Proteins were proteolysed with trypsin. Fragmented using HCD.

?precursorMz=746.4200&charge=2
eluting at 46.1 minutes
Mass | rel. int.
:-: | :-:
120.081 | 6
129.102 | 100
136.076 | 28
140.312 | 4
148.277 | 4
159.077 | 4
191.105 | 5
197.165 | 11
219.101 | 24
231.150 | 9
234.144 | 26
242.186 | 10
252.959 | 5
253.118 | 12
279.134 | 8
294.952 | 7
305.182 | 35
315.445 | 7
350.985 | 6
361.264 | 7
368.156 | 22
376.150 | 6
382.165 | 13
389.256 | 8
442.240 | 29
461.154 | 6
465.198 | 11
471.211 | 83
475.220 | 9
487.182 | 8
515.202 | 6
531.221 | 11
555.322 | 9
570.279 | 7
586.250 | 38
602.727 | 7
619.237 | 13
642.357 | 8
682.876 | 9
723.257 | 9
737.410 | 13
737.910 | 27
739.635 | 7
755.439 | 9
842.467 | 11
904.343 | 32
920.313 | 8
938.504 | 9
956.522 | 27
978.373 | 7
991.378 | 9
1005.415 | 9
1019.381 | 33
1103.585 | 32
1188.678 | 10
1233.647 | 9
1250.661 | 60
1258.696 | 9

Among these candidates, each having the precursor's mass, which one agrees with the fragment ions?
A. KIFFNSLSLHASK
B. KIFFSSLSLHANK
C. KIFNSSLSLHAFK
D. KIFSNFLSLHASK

A, KIFFNSLSLHASK. How many b and y ions match? 14 for A, 5 for B, 4 for C and 12 for D.

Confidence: high
Peaks accounted for:
| m/z | ion |
|---|---|
| 129.102 | y1-H2O+ |
| 1250.661 | y11+ |
| 305.182 | y3+ |
| 1103.585 | y10+ |
| 442.240 | y4+ |
| 737.910 | precursor-NH3++ |
| 956.522 | y9+ |
| 234.144 | y2+ |
| 737.410 | b6+ |
| 842.467 | y8+ |
| 242.186 | b2+ |
| 1258.696 | b11+ |
| 755.439 | y7+ |
| 1233.647 | y11-NH3+ |
| 555.322 | y5+ |
| 938.504 | y9-H2O+ |
| 642.357 | y6+ |
| 389.256 | b3+ |
| 361.264 | a3+ |
| 120.081 | imm(F) |